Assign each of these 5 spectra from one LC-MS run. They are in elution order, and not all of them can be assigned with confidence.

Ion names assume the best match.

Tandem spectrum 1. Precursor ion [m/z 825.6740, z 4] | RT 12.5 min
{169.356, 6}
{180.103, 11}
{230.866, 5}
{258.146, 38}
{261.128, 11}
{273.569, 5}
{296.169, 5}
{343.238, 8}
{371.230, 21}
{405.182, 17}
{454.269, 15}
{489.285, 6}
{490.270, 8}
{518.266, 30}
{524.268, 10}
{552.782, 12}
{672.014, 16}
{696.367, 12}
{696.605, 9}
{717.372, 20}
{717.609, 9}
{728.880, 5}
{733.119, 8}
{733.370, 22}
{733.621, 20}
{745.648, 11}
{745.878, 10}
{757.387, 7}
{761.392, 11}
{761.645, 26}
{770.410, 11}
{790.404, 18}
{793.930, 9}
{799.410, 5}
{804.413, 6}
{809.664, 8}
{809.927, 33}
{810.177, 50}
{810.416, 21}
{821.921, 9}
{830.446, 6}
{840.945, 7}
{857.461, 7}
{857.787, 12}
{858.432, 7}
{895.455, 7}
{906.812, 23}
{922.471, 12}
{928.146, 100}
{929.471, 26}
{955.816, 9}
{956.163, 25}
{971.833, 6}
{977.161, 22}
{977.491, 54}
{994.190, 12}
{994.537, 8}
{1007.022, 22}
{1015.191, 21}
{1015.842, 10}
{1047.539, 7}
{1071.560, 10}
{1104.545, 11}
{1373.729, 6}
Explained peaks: 258.146 = b3+, 343.238 = a4+, 371.230 = b4+, 405.182 = int(KM[Oxidation]E), 454.269 = b5-CH4SO+, 489.285 = y4+, 490.270 = a5+, 518.266 = b5+, 524.268 = y9++, 552.782 = y10++, 757.387 = y21+++, 761.392 = y28++++, 761.645 = y28++++ 13C, 857.461 = y24+++, 928.146 = y26+++, 977.161 = y27+++, 977.491 = y27+++ 13C, 1007.022 = y19++, 1047.539 = y9+, 1071.560 = y30+++, 1104.545 = y10+, 1373.729 = y13+
Call: SGIIM[Oxidation]PDTAKEKPQEGEVVAVGPGKM[Oxidation]EKGER
Certainty: probable, 90%
Other contenders: none in contention
Monoisotopic mass: 3298.6537 Da; Bond coverage: 11 of 30; Protein: Co-chaperonin GroES (groES, A0A8S0XB40)

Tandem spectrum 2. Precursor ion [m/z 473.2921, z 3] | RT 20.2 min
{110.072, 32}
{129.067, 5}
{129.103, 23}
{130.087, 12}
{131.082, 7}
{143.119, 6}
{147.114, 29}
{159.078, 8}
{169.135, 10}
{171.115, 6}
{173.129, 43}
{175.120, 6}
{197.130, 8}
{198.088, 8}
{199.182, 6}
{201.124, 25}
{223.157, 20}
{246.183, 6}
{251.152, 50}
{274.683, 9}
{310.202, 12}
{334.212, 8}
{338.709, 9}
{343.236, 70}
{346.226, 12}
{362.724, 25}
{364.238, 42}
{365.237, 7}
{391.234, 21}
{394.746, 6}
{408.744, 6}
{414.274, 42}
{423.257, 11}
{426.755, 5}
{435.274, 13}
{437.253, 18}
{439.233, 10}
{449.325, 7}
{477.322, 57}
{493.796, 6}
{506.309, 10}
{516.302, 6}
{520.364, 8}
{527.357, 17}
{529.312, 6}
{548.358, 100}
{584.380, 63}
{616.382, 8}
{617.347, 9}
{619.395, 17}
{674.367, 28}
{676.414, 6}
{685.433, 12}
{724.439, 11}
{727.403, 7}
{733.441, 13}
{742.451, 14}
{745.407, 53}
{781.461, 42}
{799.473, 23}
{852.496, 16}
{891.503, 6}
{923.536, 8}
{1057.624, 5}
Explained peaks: 110.072 = imm(H), 129.067 = int(AG), 129.103 = y1-H2O+, 130.087 = y1-NH3+, 131.082 = int(GT-CO), 143.119 = int(GL-CO), 147.114 = y1+, 159.078 = int(GT), 169.135 = int(PV-CO), 171.115 = int(GL), 197.130 = int(PV), 223.157 = a2+, 246.183 = y2+, 251.152 = b2+, 274.683 = b5++, 310.202 = b6++, 334.212 = y7-H2O++, 338.709 = b7++, 343.236 = y3+, 346.226 = b3-H2O+, 362.724 = y8-H2O++, 364.238 = b3+, 391.234 = y9-H2O++, 408.744 = b9-H2O++, 414.274 = y4+, 426.755 = y10-H2O++, 437.253 = b10-H2O++, 449.325 = a4+, 477.322 = b4+, 493.796 = b11-H2O++, 520.364 = a5+, 527.357 = y5+, 529.312 = b12-H2O++, 548.358 = b5+, 584.380 = y6+, 619.395 = b6+, 676.414 = b7+, 685.433 = y7+, 724.439 = y8-H2O+, 733.441 = b8+, 742.451 = y8+, 781.461 = y9-H2O+, 799.473 = y9+, 852.496 = y10-H2O+, 891.503 = b10+, 923.536 = y11-H2O+, 1057.624 = b12-H2O+
Call: HLIIAAGGTGLAPVK
Certainty: secure, 99%
Other contenders: none in contention
Monoisotopic mass: 1416.8453 Da; Bond coverage: 13 of 14; Protein: Cytochrome-c3 hydrogenase, gamma subunit (DEACI_4026, A0A8S0VYM7)
Probable co-eluting peptide: SLAGTIMPR (2+, m/z 473.27): 175.120 = y1+, 201.124 = b2+, 516.302 = y4+, 617.347 = y5+, 674.367 = y6+, 745.407 = y7+

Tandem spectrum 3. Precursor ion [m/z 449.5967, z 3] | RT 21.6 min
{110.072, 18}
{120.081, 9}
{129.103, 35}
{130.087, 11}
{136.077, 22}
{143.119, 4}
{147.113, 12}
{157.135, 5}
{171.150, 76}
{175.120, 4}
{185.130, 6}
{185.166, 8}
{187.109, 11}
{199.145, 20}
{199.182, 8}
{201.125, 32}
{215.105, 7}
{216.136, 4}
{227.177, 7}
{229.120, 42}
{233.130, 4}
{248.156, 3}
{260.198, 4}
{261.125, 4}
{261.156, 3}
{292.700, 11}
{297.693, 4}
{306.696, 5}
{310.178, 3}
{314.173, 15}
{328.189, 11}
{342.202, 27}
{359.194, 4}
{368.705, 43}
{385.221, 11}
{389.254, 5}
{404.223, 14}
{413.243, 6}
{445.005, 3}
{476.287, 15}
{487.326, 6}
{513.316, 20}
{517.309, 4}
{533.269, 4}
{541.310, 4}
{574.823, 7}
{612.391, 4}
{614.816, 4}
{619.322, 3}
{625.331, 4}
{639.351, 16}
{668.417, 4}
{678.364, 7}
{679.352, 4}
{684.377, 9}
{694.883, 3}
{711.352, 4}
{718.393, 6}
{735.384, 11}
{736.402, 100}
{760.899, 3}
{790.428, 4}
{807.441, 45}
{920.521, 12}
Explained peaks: 129.103 = y1-H2O+, 130.087 = y1-NH3+, 136.077 = imm(Y), 147.113 = y1+, 157.135 = int(LA-CO), 171.150 = a2+, 185.130 = int(LA), 187.109 = y2-NH3+, 199.145 = b2+, 199.182 = int(LL-CO), 201.125 = int(DL-CO), 215.105 = int(VD), 216.136 = int(SK), 227.177 = int(LL), 229.120 = int(DL), 233.130 = int(PY-CO), 261.125 = int(PY), 261.156 = y3+, 314.173 = b3+, 328.189 = int(VDL), 342.202 = int(DLL), 368.705 = y7++, 389.254 = y4+, 404.223 = y8++, 413.243 = int(DLLA), 476.287 = y5+, 517.309 = y10++, 574.823 = y11++, 639.351 = y6+, 718.393 = y7-H2O+, 736.402 = y7+, 807.441 = y8+, 920.521 = y9+
Call: VVDLLAPYSKGGK
Certainty: secure, 99%
Other contenders: none in contention
Monoisotopic mass: 1345.7606 Da; Bond coverage: 10 of 12; Protein: ATP synthase subunit beta (atpD, A0A8S0XAE2)

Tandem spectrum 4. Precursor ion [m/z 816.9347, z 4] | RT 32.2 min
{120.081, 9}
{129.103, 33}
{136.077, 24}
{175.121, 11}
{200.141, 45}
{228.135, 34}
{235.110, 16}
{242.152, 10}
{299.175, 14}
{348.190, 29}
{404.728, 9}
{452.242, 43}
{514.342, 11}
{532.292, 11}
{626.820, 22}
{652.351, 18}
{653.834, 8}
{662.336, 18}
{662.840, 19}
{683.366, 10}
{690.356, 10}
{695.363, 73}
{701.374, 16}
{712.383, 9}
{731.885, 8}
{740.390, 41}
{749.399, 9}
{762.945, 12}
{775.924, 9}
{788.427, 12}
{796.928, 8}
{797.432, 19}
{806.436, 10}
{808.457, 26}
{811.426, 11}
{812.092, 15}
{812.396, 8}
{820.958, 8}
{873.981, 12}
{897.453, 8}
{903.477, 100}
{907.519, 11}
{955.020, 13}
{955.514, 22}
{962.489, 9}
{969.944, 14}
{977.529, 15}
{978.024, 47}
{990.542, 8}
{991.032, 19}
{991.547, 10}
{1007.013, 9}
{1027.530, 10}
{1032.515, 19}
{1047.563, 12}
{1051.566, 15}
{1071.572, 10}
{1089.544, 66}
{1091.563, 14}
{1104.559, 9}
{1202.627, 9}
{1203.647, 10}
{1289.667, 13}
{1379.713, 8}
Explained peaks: 175.121 = y1+, 200.141 = a2+, 228.135 = b2+, 242.152 = int(QL), 299.175 = b3+, 452.242 = y8++, 626.820 = b12++, 653.834 = b13-NH3++, 662.336 = b13++, 662.840 = b13++ 13C, 731.885 = b15-NH3++, 740.390 = b15++, 749.399 = y6+, 788.427 = y7-H2O+, 796.928 = b16++, 806.436 = y7+, 903.477 = y8+, 1032.515 = y9+, 1071.572 = y21++, 1089.544 = y10+, 1091.563 = y22-NH3++, 1202.627 = y11+, 1289.667 = y12+
Call: NLATGRPVEQGEAVGIIAAQSIGEPGTQLTMR
Certainty: probable, 90%
Other contenders: none in contention
Monoisotopic mass: 3263.6932 Da; Bond coverage: 15 of 31; Protein: DNA-directed RNA polymerase subunit beta' (rpoC, A0A8S0WLQ8)

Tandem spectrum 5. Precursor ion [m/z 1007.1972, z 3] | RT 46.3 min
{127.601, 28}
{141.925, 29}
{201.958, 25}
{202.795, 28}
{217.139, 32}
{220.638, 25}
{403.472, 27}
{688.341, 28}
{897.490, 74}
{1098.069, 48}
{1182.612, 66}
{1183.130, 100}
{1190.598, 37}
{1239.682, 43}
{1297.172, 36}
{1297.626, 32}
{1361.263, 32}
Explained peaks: 897.490 = y10+, 1182.612 = y23++, 1297.626 = b12+
Call: EGLQDLGINLDELLRQEADPGLGNGGLGR
Certainty: uncertain, 60%
Other contenders: none in contention

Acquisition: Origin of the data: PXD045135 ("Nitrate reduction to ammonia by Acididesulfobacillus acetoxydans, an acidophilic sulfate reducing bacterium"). Sample species: Acididesulfobacillus acetoxydans. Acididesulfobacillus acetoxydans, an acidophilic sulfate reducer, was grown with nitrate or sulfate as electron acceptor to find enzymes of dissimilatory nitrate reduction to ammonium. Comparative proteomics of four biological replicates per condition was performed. Experimental condition: strain: DSM 29876; material: cells; medium: anoxic basal medium with glycerol and yeast extract; time: mid-exponential phase; treatment: nitrate as electron acceptor (20 mM nitrate). Digest: trypsin. MS instrument: Orbitrap Exploris 480 | fragmentation: HCD.